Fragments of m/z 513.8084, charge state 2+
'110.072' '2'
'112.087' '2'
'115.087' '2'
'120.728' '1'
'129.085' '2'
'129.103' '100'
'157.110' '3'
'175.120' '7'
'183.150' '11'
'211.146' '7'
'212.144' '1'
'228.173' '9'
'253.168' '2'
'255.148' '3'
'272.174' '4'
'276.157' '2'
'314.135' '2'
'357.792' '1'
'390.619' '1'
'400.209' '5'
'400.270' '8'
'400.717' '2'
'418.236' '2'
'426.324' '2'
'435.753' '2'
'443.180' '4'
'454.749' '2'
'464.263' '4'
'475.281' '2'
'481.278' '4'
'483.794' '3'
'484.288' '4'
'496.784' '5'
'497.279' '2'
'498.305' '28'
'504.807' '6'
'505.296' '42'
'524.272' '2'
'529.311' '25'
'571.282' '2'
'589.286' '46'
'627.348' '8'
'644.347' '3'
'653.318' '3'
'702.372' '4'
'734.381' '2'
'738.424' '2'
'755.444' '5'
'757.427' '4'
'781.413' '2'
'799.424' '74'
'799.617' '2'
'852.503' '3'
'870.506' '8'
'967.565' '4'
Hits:
* RLIDEKPR [secure]
Mods: none
Monoisotopic mass: 1025.5982 Da
Precursor error: +4.0 ppm
Explained intensity: 35%
Cleavages seen: 7 of 7
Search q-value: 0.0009
Precursor neutral mass: 1025.602 Da
Specificity: one end was not made by the enzyme
Ion assignments:
505.30 p-17^2
498.31 b4
529.31 y4
400.27 y3
870.51 y7
627.35 b5
175.12 y1
504.81 p-18^2
755.44 b6
757.43 y6
272.17 y2
481.28 b4-17
644.35 y5
255.15 y2-17
157.11 y1-18
852.50 b7
112.09 imm R-17
418.24 b7-17^2
435.75 y7^2
738.42 b6-17
253.17 b2-17

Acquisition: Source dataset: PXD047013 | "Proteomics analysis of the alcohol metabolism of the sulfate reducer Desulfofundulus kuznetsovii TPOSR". Sample species: Desulfofundulus sp. TPOSR. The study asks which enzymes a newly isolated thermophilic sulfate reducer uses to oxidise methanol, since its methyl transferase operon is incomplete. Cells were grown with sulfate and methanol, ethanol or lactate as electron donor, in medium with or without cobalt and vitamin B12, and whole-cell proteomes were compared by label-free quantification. Experimental condition: strain: TPOSR (DSM 110707); genome: GCF_011393055.1; material: cells; treatment: methanol (20 mM) as electron donor; time: mid-exponential phase. Proteolytic enzyme: trypsin. The peptide ions were fragmented by HCD; the mass spectrometer was Orbitrap Exploris 480.